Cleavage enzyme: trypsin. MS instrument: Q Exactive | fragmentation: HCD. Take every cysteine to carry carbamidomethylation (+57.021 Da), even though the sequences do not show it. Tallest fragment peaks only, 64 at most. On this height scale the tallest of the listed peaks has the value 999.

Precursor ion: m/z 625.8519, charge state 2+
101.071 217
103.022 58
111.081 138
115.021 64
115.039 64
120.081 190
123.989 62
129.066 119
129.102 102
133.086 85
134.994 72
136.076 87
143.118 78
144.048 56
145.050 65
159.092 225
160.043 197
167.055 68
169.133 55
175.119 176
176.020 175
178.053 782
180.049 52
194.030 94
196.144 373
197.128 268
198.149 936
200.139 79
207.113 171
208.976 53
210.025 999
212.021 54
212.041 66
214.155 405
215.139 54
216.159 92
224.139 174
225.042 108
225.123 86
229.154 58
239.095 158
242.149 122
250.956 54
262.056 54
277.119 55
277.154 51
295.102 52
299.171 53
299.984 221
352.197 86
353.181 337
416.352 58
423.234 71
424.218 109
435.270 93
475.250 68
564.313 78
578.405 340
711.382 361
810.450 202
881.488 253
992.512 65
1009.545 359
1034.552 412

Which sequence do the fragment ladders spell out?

Precursor m/z 625.8519, charge 2+, neutral mass 1249.689 Da.

From the C-terminus, the y series, with water plus one proton (19.018) as its origin:
y1 175.119: +156.101 = R
y3 435.270: +260.151 = a gap that fits F + L/I (order open)
y4 564.313: +129.043 = E
y5 711.382: +147.069 = F
y6 810.450: +99.068 = V
y7 881.488: +71.038 = A
y8 1009.545: +128.057 = Q
Subtracting the last y ion from MH+: 241.15 = a gap that fits L/I + Q (order open)

Reading, N- to C-terminus: {241.15}QAVFE{260.151}R (unresolved stretches are given as masses).

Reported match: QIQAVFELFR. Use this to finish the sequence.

QI accounts for the 241.15 gap (calc. 241.143).
LF accounts for the 260.151 gap (calc. 260.152).
Peptide mass: 1249.682 Da (calculated).

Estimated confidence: good, 90%
Peak assignments:
a1	101.071
F immonium	120.081
y1	175.119
a2	214.155
b2-H2O	224.139
b2-NH3	225.123
b2	242.149
internal QAV	299.171
b3-H2O	352.197
b3-NH3	353.181
b4-H2O	423.234
b4-NH3	424.218
y3	435.270
y4	564.313
y5	711.382
y6	810.450
y7	881.488
y8-NH3	992.512
y8	1009.545